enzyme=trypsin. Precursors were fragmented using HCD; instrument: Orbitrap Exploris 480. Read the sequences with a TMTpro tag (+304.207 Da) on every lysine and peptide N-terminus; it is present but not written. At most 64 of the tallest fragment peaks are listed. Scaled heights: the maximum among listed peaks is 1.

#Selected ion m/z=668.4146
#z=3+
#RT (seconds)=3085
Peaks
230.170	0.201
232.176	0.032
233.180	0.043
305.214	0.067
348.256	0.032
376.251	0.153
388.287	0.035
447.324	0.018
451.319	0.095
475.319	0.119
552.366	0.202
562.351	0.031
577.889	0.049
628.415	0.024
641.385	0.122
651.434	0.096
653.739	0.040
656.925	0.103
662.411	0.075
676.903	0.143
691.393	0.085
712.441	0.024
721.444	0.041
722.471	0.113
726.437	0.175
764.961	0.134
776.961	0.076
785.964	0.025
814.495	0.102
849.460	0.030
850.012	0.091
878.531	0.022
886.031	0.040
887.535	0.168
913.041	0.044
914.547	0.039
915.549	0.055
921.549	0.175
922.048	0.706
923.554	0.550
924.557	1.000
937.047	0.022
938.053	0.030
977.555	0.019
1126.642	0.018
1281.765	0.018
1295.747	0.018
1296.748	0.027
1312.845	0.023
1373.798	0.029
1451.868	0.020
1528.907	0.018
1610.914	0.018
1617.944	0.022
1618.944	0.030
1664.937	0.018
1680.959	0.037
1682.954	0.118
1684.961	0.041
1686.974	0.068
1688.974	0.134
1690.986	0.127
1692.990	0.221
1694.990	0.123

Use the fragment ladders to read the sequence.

For precursor m/z 668.4146 and charge 3+: neutral mass 2002.222 Da.

y ions, from the C-terminus, starting at water plus a proton (19.018):
y1 451.319: +432.301 = K(+304.21)
y2 552.366: +101.047 = T
y3 651.434: +99.068 = V
y4 722.471: +71.037 = A
y? 1312.845: +590.374 = an unresolved gap
y? 1528.907: +216.062 = a gap (could be D + T, or E + S, in either order)
Delta mass, final y ion to intact peptide (MH+): 474.32 = a gap (could be A + V, or G + L/I, after taking off the terminal +304.21, in either order)

Reading the b ions from the N-terminus, with a proton (1.007) as the start:
b1 376.251: +375.244 = A with the terminal +304.21
b2 475.319: +99.068 = V
b3 562.351: +87.032 = S
b4 691.393: +129.042 = E
b6 849.460: +158.067 = a gap (could be A + S, or G + T, in either order)
b7 1281.765: +432.305 = K(+304.21)
b9 1451.868: +170.103 = a gap (could be A + V, or G + L/I, in either order)
Going from the last b ion to the whole peptide (MH+ minus water): 533.35 = a gap (could be K(+304.21) + T, in either order)

Sequence with mass gaps: AVSE{158.067}KAVTK.

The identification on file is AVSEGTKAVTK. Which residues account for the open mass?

The gap of 158.067 is GT, calculated 158.069.
Calculated mass 2002.224 Da; observed 2002.222 Da.

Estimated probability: 0.99
Fragment annotation: 305.21 (cleaved tag), 348.26 (a1), 376.25 (b1), 447.32 (a2), 451.32 (y1), 475.32 (b2), 552.37 (y2), 562.35 (b3), 577.89 (y5²⁺), 628.42 (y6²⁺), 641.39 (b7²⁺), 651.43 (y3), 656.93 (y7²⁺), 662.41 (precursor-H2O³⁺), 676.90 (b8²⁺), 691.39 (b4), 712.44 (y8-H2O²⁺), 721.44 (y8²⁺), 722.47 (y4), 726.44 (b9²⁺), 764.96 (y9²⁺), 776.96 (b10²⁺), 814.50 (y10²⁺), 849.46 (b6), 1281.77 (b7), 1312.85 (y7), 1451.87 (b9), 1528.91 (y9)